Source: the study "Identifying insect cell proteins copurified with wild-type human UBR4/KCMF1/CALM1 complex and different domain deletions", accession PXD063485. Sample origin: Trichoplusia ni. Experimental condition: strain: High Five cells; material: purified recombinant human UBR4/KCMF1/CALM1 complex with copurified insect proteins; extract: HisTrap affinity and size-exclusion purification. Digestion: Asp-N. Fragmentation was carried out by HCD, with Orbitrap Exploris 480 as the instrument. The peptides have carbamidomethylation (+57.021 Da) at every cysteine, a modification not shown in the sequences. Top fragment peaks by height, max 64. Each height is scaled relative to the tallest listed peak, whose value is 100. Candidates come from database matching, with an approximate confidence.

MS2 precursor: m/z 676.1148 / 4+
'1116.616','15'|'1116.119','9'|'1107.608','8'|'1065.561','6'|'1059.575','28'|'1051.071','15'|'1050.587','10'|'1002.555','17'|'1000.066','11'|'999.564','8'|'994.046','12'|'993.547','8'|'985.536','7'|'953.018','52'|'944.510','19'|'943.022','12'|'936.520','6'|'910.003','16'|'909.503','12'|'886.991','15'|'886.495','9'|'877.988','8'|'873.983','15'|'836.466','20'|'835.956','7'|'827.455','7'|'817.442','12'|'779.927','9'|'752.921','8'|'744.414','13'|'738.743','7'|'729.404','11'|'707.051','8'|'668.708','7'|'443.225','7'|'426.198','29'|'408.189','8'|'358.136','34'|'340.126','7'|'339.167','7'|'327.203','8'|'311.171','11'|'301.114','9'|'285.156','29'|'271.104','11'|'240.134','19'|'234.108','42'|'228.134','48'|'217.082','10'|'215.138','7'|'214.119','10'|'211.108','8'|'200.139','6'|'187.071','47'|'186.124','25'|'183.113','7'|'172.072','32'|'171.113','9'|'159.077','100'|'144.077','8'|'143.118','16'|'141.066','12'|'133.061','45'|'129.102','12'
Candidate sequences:
1. DANGILNVSAIEKTTNKENKITITN, 0.99
PTMs: none
Theoretical neutral mass: 2700.4294 Da
Mass error: +0.3 ppm
Backbone bonds with an ion: 13 of 24
Neutral mass: 2700.430 Da
Order not fixed by the main ion series: D1-A2, K13-I23
Peak assignments:
ion	m/z
y1	133.061
y2	234.108
y13++	752.921
y14++	817.442
y15++	873.983
y16++	909.503
y17++	953.018
y18++	1002.555
y18+++	668.708
y19++	1059.575
y20++	1116.119
y20+++	744.414
b2	187.071
b3	301.114
b4	358.136
y2-NH3	217.082
y17-NH3++	944.510
y18-H2O++	993.547
y18-NH3++	994.046
y19-NH3++	1051.071
y20-NH3++	1107.608
b4-H2O	340.126
a2	159.077
int. GI-CO	143.118
int. NG-CO	144.077
int. GI	171.113
int. NG	172.072
int. NV-CO	186.124
int. LN-CO	200.139
int. NV	214.119
int. IT	215.138
int. LN	228.134
int. NGI	285.156
int. LNV	327.203
y16++ 13C	910.003
y20++ 13C	1116.616